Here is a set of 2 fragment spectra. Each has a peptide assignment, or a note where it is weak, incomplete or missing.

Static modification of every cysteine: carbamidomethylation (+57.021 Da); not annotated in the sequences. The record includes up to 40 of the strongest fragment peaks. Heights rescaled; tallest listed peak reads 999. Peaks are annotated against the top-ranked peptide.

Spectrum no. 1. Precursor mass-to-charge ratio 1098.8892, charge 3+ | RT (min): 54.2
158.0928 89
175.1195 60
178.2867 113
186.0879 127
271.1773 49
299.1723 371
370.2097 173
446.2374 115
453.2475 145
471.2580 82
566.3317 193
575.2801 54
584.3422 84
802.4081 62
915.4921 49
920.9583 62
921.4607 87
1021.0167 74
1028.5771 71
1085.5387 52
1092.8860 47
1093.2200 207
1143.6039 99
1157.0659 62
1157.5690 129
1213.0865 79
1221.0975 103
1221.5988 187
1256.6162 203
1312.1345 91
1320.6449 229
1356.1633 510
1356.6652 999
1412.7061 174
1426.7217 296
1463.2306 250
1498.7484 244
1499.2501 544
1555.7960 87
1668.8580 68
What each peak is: 158.0928 -> a2, 175.1195 -> y1, 186.0879 -> b2, 271.1773 -> a3, 299.1723 -> b3, 370.2097 -> b4, 446.2374 -> y4, 453.2475 -> b5-H2O, 471.2580 -> b5, 566.3317 -> b6-H2O, 575.2801 -> y5, 584.3422 -> b6, 802.4081 -> y7, 915.4921 -> y8, 920.9583 -> y17++, 921.4607 -> y17++ isotope, 1021.0167 -> y19++, 1028.5771 -> y9, 1085.5387 -> y20++, 1092.8860 -> precursor-H2O+++, 1093.2200 -> precursor-NH3+++, 1143.6039 -> y10, 1157.0659 -> y21++, 1157.5690 -> y21++ isotope, 1221.0975 -> y22++, 1221.5988 -> y22++ isotope, 1256.6162 -> y23++, 1312.1345 -> y24-NH3++, 1320.6449 -> y24++, 1356.1633 -> y25++, 1356.6652 -> y25++ isotope, 1412.7061 -> y26++, 1426.7217 -> y13, 1463.2306 -> y27++, 1498.7484 -> y28++, 1499.2501 -> y28++ isotope, 1668.8580 -> y15
Best candidate: NALATIAQAQE(me)ESLGDNKPADDLLNLEGVDR (medium, 80%) / NALATIAQAQEE(me)SLGDNKPADDLLNLEGVDR (very low, 10%)
The peaks do not settle the modification site.
Organism: Escherichia coli

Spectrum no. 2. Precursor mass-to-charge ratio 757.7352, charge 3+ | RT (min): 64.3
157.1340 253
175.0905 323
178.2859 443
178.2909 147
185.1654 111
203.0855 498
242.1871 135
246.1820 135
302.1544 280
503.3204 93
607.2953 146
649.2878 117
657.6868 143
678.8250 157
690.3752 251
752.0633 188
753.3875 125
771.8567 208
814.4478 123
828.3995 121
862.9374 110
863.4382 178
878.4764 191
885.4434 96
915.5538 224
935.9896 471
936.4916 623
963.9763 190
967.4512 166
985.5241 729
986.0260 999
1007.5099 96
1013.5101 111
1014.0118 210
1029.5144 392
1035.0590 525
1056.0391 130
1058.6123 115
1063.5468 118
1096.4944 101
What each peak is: 175.0905 -> a2, 203.0855 -> b2, 246.1820 -> y2, 302.1544 -> b3, 503.3204 -> y5, 607.2953 -> b10++, 678.8250 -> b11++, 690.3752 -> y18+++, 752.0633 -> precursor-NH3+++, 771.8567 -> b13++, 814.4478 -> y14++, 828.3995 -> b14++, 878.4764 -> y15++, 915.5538 -> y9, 935.9896 -> y16++, 936.4916 -> y16++ isotope, 963.9763 -> b17++, 985.5241 -> y17++, 986.0260 -> y17++ isotope, 1013.5101 -> b18++, 1014.0118 -> b18++ isotope, 1035.0590 -> y18++, 1058.6123 -> y10
Best candidate: AMVVDQFREHE(me)GEIITGVVK (fairly high, 90%)
Calculated mass: 2270.1729 Da | Organism: Escherichia coli

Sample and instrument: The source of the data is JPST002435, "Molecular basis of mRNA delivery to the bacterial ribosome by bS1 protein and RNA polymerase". This one is from Escherichia coli. Digested with trypsin. Mass spectrometer: Orbitrap Fusion Lumos. Fragmentation method: HCD.